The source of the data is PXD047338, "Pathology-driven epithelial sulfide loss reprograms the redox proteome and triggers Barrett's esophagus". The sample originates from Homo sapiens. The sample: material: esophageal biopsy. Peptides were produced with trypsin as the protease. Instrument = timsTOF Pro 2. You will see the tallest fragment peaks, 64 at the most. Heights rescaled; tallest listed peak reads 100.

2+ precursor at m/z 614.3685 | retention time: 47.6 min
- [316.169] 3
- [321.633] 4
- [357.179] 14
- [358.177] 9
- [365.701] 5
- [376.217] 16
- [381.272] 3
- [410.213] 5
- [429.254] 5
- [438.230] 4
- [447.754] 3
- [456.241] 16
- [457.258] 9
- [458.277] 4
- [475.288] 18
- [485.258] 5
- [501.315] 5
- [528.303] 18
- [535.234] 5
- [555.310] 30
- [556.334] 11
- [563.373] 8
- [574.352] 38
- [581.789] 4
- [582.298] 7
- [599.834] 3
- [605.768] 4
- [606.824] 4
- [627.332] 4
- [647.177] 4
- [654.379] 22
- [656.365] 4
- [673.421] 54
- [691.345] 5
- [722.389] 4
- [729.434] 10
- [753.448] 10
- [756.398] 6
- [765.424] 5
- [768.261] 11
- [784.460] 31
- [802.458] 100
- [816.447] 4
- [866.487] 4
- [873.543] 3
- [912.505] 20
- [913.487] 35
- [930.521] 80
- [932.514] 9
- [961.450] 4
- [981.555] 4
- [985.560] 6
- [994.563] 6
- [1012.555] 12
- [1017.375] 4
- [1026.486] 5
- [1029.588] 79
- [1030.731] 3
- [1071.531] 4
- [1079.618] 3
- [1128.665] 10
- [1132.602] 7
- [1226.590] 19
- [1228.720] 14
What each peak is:
y3 +TQK 376.217
y4 +V 475.288
y5 +V 574.352
y6 +V 673.421
y7 +E 802.458
y8 +Q 930.521
y9 +V 1029.588
y10 +V 1128.665
b5 555.310
b6 +V 654.379
b7 +V 753.448
y7-H2O 784.460
y8-H2O 912.505
y8-NH3 913.487
y9-NH3 1012.555
VVQE internal 456.241
Candidates:
- VVVQEVVVTQK - high, 99%
Modifications: none; Formula: C55H98N14O17; Precursor mass error: -0.8 ppm; Matched intensity: 66%; Bonds covered: 8 of 10; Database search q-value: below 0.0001; Source protein: Envoplakin (EVPL, Q92817); Species: Homo sapiens; Precursor neutral mass: 1226.722 Da